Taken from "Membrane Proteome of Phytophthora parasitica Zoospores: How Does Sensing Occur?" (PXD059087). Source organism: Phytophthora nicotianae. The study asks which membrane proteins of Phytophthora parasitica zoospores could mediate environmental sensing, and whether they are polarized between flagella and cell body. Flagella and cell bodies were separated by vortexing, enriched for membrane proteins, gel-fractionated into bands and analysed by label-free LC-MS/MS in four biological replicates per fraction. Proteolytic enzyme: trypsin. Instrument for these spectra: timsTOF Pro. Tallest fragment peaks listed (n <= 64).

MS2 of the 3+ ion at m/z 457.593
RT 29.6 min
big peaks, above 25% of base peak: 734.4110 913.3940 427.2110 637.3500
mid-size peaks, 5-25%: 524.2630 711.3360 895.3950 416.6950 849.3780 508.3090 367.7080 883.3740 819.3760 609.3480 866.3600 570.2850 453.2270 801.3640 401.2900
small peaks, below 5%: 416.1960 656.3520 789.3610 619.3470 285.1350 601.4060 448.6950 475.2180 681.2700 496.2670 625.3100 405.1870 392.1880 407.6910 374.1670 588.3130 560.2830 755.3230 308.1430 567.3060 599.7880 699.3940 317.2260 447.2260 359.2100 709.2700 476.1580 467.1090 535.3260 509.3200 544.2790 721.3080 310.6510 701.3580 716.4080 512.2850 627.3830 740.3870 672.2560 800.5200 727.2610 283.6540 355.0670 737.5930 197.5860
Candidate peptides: {"FHAAPLPEFTLK": 0.90}
Modifications: none | Formula: C67H99N15O16 | Matched intensity: 47% | Bonds covered: 6 of 11 | Neutral mass: 1369.757 Da | Residues the ladder does not order: F1-H2, F9-K12
Assigned peaks:
  734.4110 b7
  427.2110 b4
  637.3500 b6
  524.2630 b5
  508.3090 y4
  367.7080 b7++
  619.3470 b6-H2O
  285.1350 b2
  475.2180 int. PEFT
  496.2670 a5
  716.4080 y6-H2O